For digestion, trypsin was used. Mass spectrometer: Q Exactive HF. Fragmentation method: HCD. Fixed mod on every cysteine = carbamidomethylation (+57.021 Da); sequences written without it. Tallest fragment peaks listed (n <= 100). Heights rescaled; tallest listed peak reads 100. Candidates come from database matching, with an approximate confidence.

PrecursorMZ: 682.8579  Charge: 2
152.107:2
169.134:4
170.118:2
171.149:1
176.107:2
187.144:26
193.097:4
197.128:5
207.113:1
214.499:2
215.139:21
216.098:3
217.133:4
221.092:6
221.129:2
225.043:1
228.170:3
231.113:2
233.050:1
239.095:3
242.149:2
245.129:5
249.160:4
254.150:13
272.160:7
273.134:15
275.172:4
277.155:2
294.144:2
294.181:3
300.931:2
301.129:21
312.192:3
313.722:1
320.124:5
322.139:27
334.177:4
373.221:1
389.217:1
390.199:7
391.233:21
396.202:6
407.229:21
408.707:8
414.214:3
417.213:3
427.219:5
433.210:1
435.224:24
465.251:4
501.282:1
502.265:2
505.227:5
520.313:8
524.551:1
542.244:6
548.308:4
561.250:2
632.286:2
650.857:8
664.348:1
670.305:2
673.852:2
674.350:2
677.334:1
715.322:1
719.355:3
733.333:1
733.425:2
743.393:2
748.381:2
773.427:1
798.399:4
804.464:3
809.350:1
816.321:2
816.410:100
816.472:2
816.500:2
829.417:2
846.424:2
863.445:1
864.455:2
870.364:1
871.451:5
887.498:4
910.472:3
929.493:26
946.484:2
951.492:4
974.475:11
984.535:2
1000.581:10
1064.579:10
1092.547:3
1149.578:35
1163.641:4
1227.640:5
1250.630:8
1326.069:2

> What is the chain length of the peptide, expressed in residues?
Its length is 11 residues.

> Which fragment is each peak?
m/z 294.181: y2
m/z 391.233: y3
m/z 733.425: y6
m/z 804.464: y7
m/z 951.492: y8
m/z 1064.579: y9
m/z 1227.640: y10
m/z 301.129: b2
m/z 414.214: b3
m/z 561.250: b4
m/z 632.286: b5
m/z 733.333: b6
m/z 846.424: b7
m/z 974.475: b8
m/z 277.155: y2-NH3
m/z 373.221: y3-H2O
m/z 501.282: y4-H2O
m/z 502.265: y4-NH3
m/z 887.498: y8-CH4SO
m/z 1000.581: y9-CH4SO
m/z 1163.641: y10-CH4SO
m/z 396.202: b3-H2O
m/z 715.322: b6-H2O
m/z 910.472: b8-CH4SO
m/z 273.134: a2
m/z 946.484: a8
m/z 650.857: parent-CH4SO++
m/z 673.852: parent-H2O++
m/z 674.350: parent-H2O++ isotope

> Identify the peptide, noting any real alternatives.
HYLM(ox)ATLQPFK [99%]

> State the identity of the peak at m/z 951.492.
m/z 951.492 is labelled y8, which refers to the last 8 residues (MATLQPFK), charge 1+.

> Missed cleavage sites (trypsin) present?
Missed cleavages: none.

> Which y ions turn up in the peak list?
y2, y3, y6, y7, y8, y9 and y10.